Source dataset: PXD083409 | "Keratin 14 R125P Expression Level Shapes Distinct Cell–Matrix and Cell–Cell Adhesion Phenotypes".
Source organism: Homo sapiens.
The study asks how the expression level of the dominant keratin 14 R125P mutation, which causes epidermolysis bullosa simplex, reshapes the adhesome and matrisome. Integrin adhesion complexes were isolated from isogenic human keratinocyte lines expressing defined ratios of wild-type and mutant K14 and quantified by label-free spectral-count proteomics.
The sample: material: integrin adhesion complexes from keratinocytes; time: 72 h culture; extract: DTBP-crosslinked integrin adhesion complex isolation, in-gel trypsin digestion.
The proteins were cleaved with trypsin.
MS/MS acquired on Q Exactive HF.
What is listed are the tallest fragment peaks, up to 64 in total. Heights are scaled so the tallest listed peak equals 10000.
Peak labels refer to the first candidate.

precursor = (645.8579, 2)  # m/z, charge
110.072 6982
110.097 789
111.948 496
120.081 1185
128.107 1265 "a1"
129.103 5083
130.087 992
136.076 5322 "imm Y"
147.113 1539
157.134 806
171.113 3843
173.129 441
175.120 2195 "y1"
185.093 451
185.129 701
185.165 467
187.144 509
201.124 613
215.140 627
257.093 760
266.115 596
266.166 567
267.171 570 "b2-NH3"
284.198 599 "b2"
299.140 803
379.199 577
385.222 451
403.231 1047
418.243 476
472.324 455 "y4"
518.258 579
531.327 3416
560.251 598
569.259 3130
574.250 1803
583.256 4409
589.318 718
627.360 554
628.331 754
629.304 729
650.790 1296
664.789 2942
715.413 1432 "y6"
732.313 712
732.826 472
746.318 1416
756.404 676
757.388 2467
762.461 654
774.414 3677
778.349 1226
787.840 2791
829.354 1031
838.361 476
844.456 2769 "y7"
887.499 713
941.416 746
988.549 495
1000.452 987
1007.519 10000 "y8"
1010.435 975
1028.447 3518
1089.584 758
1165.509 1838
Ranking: {"[+42.0106]-LKYENELALR": "tentative", "LK[+42.0106]YENELALR": "speculative"}
Measured neutral mass: 1289.701 Da